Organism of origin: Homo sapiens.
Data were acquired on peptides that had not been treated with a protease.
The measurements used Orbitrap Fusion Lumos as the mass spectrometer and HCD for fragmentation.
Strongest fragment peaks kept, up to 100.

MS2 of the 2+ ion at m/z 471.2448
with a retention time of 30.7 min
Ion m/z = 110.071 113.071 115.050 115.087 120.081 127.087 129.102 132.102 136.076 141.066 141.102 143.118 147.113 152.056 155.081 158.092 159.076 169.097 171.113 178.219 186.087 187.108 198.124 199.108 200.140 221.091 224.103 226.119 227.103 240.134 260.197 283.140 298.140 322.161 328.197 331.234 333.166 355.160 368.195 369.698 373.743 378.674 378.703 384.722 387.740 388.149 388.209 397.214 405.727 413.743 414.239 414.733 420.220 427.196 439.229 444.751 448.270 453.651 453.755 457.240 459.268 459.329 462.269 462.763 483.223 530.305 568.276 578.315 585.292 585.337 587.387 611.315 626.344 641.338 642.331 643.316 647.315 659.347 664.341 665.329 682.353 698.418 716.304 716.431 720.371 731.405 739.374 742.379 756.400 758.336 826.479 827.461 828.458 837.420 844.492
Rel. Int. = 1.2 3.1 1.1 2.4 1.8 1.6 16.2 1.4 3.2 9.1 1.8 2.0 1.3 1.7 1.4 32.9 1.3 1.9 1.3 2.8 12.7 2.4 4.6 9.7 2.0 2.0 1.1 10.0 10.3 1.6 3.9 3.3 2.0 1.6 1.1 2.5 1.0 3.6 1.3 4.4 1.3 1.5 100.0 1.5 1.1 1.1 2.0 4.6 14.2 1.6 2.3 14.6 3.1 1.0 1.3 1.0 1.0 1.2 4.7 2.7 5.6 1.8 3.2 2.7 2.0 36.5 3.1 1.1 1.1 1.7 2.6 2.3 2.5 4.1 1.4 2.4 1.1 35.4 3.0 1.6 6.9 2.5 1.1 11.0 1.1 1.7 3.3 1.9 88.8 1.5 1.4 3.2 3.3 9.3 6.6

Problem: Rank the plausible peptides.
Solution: NAPEANRGL
Probability: 0.99

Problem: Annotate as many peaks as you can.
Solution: y7^2 (378.703) | y7 (756.400) | y5 (530.305) | y6 (659.347) | a2 (158.092) | b2 (186.087) | int PE (227.103) | int PE-CO (199.108) | y4 (459.268) | y7-H2O^2 (369.698) | y6-H2O (641.338) | b3 (283.140) | y7-NH3 (739.374) | int APE (298.140) | b5 (483.223) | int AP (169.097) | int AP-CO (141.102) | y1 (132.102) | y2-H2O (171.113) | y3-NH3 (328.197)
Probably co-isolated: PQEQKAKI, charge 2, m/z 471.28; its peaks: b2 (226.119) | y2 (260.197) | y3 (331.234) | b3 (355.160) | y4 (459.329) | y5 (587.387) | b5 (611.315) | b6 (682.353) | y6 (716.431) | y7 (844.492)